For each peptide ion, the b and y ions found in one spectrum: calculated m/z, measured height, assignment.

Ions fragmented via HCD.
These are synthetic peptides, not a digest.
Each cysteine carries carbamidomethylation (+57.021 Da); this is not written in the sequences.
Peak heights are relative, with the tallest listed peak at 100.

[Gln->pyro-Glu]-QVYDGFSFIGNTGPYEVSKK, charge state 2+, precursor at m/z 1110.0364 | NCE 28
147.113 (8) [y1], 275.208 (8) [y2],
362.240 (23) [y3], 374.171 (10) [b3],
461.308 (16) [y4], 489.198 (12) [b4],
546.219 (85) [b5], 590.351 (8) [y5],
693.288 (43) [b6], 763.896 (18) [y14++],
780.320 (23) [b7], 837.430 (8) [y15++],
850.467 (11) [y7], 865.941 (36) [y16++],
907.488 (26) [y8], 923.455 (12) [y17++],
927.388 (7) [b8], 1004.986 (7) [y18++],
1008.536 (32) [y9], 1040.472 (8) [b9],
1122.579 (10) [y10], 1179.600 (100) [y11],
1292.684 (33) [y12], 1439.753 (20) [y13],
1526.785 (24) [y14]

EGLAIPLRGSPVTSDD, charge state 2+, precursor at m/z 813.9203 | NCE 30
134.045 (2) [y1], 187.071 (9) [b2],
249.072 (13) [y2], 300.155 (25) [b3],
336.104 (7) [y3], 371.193 (46) [b4],
437.151 (15) [y4], 484.277 (11) [b5],
572.286 (3) [y11++], 628.828 (1) [y12++],
633.273 (11) [y6], 850.515 (3) [b8],
933.427 (3) [y9], 994.568 (14) [b10],
1143.564 (100) [y11], 1190.689 (17) [b12],
1256.648 (10) [y12], 1291.737 (7) [b13],
1327.685 (6) [y13]

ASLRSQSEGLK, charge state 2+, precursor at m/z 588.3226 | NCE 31
147.113 (76) [y1], 159.076 (4) [b2],
260.197 (17) [y2], 317.218 (49) [y3],
365.696 (1) [b7++], 428.262 (13) [b4],
446.261 (7) [y4], 458.728 (10) [b9++],
509.288 (6) [y9++], 515.294 (6) [b5],
533.293 (10) [y5], 552.804 (7) [y10++],
643.352 (14) [b6], 661.352 (3) [y6],
730.384 (14) [b7], 748.384 (16) [y7],
859.427 (56) [b8], 904.485 (3) [y8],
916.448 (100) [b9], 1017.569 (4) [y9],
1029.532 (80) [b10]

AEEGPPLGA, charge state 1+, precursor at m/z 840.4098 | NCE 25
201.087 (2) [b2], 357.213 (6) [y4],
387.151 (3) [b4], 454.266 (100) [y5],
484.204 (10) [b5], 511.287 (37) [y6],
581.257 (5) [b6], 640.330 (19) [y7],
694.341 (53) [b7], 751.362 (20) [b8],
769.373 (2) [y8]

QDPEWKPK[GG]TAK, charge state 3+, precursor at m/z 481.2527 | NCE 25
147.113 (3) [y1], 218.150 (1) [y2],
244.093 (14) [b2], 319.198 (2) [y3],
329.698 (11) [y5++], 393.745 (12) [y6++],
486.785 (24) [y7++], 551.306 (9) [y8++],
561.336 (1) [y4], 599.833 (100) [y9++],
648.323 (2) [b10++], 657.346 (9) [y10++],
658.388 (34) [y5], 786.483 (4) [y6],
972.562 (4) [y7]

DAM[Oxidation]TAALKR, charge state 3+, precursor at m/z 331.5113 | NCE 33
175.119 (98) [y1], 187.071 (12) [b2],
208.653 (7) [y3++], 244.171 (14) [y4++],
279.690 (20) [y5++], 303.214 (51) [y2],
330.214 (13) [y6++], 403.731 (5) [y7++],
416.298 (54) [y3], 487.335 (100) [y4],
558.372 (78) [y5], 659.420 (36) [y6]

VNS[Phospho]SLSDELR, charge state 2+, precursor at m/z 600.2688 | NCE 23
175.119 (16) [y1], 214.119 (45) [b2],
288.203 (16) [y2], 381.117 (13) [b3],
417.246 (15) [y3], 532.273 (21) [y4],
550.735 (46) [y9++], 581.233 (8) [b5],
619.305 (100) [y5], 732.389 (33) [y6],
783.292 (10) [b7], 819.421 (28) [y7],
986.419 (60) [y8], 1100.462 (10) [y9]

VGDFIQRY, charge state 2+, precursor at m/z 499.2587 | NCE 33
157.097 (18) [b2], 182.081 (10) [y1],
272.124 (28) [b3], 338.182 (11) [y2],
363.700 (1) [y5++], 419.193 (3) [b4],
466.241 (44) [y3], 579.325 (44) [y4],
660.335 (1) [b6], 726.393 (50) [y5],
816.436 (2) [b7], 841.420 (38) [y6],
898.442 (100) [y7]